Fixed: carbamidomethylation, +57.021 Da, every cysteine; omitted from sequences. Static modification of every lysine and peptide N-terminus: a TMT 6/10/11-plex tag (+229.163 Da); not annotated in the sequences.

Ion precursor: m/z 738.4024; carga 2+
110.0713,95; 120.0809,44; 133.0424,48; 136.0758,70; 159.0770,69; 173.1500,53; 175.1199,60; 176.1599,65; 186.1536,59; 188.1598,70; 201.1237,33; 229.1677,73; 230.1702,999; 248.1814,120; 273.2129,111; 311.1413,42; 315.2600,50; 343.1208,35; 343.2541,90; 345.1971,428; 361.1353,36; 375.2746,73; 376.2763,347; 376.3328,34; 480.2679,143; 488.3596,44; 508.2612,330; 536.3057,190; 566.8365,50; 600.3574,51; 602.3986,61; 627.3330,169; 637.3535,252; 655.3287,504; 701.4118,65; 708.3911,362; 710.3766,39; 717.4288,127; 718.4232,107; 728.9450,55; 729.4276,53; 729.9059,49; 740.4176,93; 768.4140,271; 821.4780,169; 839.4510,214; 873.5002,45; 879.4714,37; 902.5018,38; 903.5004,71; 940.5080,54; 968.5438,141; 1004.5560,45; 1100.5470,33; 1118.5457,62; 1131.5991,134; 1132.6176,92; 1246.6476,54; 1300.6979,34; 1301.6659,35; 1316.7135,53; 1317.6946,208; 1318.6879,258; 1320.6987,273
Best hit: DYFIATCK, probability 99%
Modifications: only the fixed ones | Calculated mass: 1474.7896 Da | Intensity explained: 61% | Bonds covered: 7 of 7 | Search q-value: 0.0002 | Source protein: Complement C1r subcomponent (C1R, P00736) | Measured neutral mass: 1474.790 Da | Residues the ladder does not order: none
Peak assignments:
  376.2763 y1
  536.3057 y2
  637.3535 y3
  708.3911 y4
  821.4780 y5
  968.5438 y6
  1131.5991 y7
  345.1971 b1
  508.2612 b2
  655.3287 b3
  768.4140 b4
  839.4510 b5
  480.2679 a2
  627.3330 a3
  740.4176 a4
  311.1413 YF internal
  120.0809 Imm-F
  133.0424 Imm-C(cam)
  136.0758 Imm-Y
  230.1702 tag ion

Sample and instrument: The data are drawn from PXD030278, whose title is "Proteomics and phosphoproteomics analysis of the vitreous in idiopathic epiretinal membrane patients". The specimen is from Homo sapiens. Conditions of this sample: material: vitreous humor. Peptides were generated by digestion with trypsin. Recorded with HCD fragmentation (instrument: Orbitrap Exploris 480).